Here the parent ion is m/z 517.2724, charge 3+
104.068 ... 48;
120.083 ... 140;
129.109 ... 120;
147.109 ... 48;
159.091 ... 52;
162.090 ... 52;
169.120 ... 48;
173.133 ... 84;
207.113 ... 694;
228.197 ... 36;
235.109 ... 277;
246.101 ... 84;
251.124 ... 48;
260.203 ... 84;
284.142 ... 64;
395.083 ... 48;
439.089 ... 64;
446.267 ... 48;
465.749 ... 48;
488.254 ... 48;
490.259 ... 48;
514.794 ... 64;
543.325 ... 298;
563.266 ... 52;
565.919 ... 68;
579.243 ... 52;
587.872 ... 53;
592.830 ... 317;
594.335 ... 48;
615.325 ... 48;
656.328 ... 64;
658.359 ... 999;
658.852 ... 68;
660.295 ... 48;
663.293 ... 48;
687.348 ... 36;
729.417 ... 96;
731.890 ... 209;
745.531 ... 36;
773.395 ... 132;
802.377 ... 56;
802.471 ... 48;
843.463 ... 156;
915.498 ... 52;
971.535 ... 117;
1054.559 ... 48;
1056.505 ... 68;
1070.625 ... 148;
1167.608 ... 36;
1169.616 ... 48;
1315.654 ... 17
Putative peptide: SFMNVKNWPWLK (99%)
Mods: none
Molecular formula: C75H108N18O16S
Calculated monoisotopic mass: 1548.7911 Da
Error: +2.7 ppm
Explained intensity: 63%
Cleavages seen: 8 of 11
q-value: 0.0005
Precursor neutral mass: 1548.795 Da
Residues whose order the peaks leave open: P9-K12
Marked peaks:
  543.33 y4
  729.42 y5 +W
  843.46 y6 +N
  971.54 y7 +K
  1070.63 y8 +V
  592.83 y9^2 +N
  658.36 y10^2 +M
  731.89 y11^2 +F
  235.11 b2 +SF
  1167.61 y9-NH3
  207.11 a2
  284.14 int(WP)
  120.08 immonium F
  159.09 immonium W

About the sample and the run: This sample is of Dicentrarchus labrax origin. Conditions of this sample: run type: pooled QC. Proteins were digested with trypsin. Measurements were performed with TripleTOF 5600 as the instrument.